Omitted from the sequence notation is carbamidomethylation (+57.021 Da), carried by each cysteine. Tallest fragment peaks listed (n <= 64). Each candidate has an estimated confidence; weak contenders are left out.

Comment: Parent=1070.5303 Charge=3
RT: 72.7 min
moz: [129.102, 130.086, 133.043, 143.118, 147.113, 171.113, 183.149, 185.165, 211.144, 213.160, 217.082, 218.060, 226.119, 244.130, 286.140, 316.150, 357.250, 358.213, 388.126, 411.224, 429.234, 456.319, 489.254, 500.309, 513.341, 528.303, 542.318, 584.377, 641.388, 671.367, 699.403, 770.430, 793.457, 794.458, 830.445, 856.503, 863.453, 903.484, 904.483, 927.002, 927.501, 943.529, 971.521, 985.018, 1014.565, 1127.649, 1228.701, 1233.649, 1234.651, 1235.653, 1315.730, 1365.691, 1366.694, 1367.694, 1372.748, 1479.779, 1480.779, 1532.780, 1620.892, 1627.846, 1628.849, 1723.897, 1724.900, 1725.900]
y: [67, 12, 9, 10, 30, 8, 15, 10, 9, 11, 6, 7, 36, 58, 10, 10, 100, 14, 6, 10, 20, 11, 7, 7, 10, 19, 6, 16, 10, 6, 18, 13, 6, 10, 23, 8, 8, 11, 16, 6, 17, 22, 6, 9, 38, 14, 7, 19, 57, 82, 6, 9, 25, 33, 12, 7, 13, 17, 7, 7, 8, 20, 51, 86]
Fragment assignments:
ion	m/z
y1	147.113
y3	357.250
y4	456.319
y5	513.341
y6	584.377
y7	699.403
y8	830.445
y9	943.529
y10	1014.565
y11	1127.649
y12	1228.701
y13	1315.730
y14	1372.748
y15	1532.780
b2	213.160
b4	429.234
b5	528.303
b6	641.388
b7	770.430
y1-H2O	129.102
y1-NH3	130.086
b4-H2O	411.224
a2	185.165
a5	500.309
int VSE	316.150
C(cam) immonium	133.043
Leading candidate: LVSEVLESNGSSSMASVCGSTLALMDAGVPIK
Reliability: confident
Elemental formula: C134H229N35O49S3 | Calculated mass: 3208.5666 Da | Error: +0.8 ppm | Bonds covered: 19 of 31 | Protein's organism: Dehalobacter restrictus | Residues whose order the peaks leave open: L1-V2, S3-E4, S8-V17, P30-I31

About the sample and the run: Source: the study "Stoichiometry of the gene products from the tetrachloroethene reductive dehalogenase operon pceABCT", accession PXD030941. The sample was taken from Dehalobacter restrictus. Digestion: trypsin. Acquired on Orbitrap Exploris 480 with HCD.